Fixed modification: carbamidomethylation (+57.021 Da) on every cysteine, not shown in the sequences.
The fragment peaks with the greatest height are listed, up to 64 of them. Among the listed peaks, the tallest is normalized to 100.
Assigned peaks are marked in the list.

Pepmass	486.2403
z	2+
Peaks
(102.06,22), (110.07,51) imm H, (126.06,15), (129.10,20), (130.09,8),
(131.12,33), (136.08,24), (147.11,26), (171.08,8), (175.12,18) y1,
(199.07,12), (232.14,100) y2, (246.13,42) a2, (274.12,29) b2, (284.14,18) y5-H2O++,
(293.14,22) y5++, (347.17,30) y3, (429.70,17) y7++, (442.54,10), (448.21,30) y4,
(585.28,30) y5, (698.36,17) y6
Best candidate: ICIHTN(deam)GR 99%
Elemental formula: C39H66N14O13S
Theoretical neutral mass: 970.4654 Da
Cleavages seen: 7 of 7
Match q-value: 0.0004
Observed mass: 970.466 Da
Residues the ladder does not order: none

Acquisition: The biological material was derived from Rattus norvegicus. The proteins were cleaved with trypsin.